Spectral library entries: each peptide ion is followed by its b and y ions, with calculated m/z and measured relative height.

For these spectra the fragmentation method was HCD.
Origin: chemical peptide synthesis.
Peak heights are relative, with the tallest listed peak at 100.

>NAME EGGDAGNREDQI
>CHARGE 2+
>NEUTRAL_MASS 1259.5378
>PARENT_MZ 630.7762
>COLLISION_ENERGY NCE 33
132.102   18 (y1) / 187.071   11 (b2) / 244.093   18 (b3) / 260.160   6 (y2) / 359.120   5 (b4) /
660.331   14 (y5) / 757.322   14 (b8) / 774.374   18 (y6) / 831.396   100 (y7) / 886.365   11 (b9) /
902.433   56 (y8) / 1001.392   36 (b10) / 1017.460   16 (y9) / 1074.481   21 (y10) / 1129.450   14 (b11) /
1131.503   12 (y11)

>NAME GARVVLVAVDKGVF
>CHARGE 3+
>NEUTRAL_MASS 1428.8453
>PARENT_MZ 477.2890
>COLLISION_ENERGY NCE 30
166.086   29 (y1) / 242.156   5 (b5++) / 285.167   3 (b3) / 298.698   6 (b6++) / 332.687   3 (y6++) /
348.232   4 (b7++) / 383.750   2 (b8++) / 384.235   3 (b4) / 450.271   10 (y4) / 483.304   33 (b5) /
565.298   29 (y5) / 583.356   7 (b12++) / 596.388   100 (b6) / 632.890   5 (b13++) / 664.366   22 (y6) /
695.456   39 (b7) / 735.404   40 (y7) / 766.493   21 (b8) / 834.472   7 (y8) / 865.562   2 (b9) /
980.589   2 (b10)

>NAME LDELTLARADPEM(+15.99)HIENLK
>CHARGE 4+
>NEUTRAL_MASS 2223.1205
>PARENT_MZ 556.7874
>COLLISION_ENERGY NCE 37
147.113   86 (y1) / 229.118   100 (b2) / 260.197   26 (y2) / 358.161   40 (b3) / 374.240   31 (y3) /
377.216   34 (y6++) / 450.734   20 (y7++) / 503.282   54 (y4) / 563.782   62 (y9++) / 616.366   48 (y5) /
704.353   10 (y18+++) / 753.425   43 (y6) / 804.888   13 (b14++) / 826.925   13 (y14++) / 877.449   43 (y15++) /
900.461   18 (y7) / 933.991   10 (y16++) / 1126.556   12 (y9)

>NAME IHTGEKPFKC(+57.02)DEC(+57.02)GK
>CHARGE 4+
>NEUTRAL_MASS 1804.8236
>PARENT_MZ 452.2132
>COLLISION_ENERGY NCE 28
147.113   25 (y1) / 204.134   17 (y2) / 251.150   78 (b2) / 352.198   8 (b3) / 364.165   35 (y3) /
380.832   29 (y9+++) / 384.636   6 (y6++) / 438.548   14 (b11+++) / 448.684   8 (y7++) / 485.552   11 (y12+++) /
493.208   51 (y4) / 519.234   91 (y13+++) / 522.218   24 (y8++) / 538.262   27 (b5) / 553.913   14 (b14+++) /
564.920   87 (y14+++) / 570.744   100 (y9++) / 608.234   21 (y5) / 634.792   12 (y10++) / 727.824   14 (y12++) /
768.265   22 (y6) / 778.348   12 (y13++) / 896.360   9 (y7)

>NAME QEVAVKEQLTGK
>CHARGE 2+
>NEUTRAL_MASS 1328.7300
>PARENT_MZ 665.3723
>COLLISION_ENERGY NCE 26
147.113   16 (y1) / 204.134   31 (y2) / 258.108   72 (b2) / 305.182   38 (y3) / 357.177   46 (b3) /
418.266   9 (y4) / 428.214   100 (b4) / 527.282   10 (b5) / 675.367   14 (y6) / 803.462   41 (y7) /
902.531   11 (y8) / 973.568   12 (y9)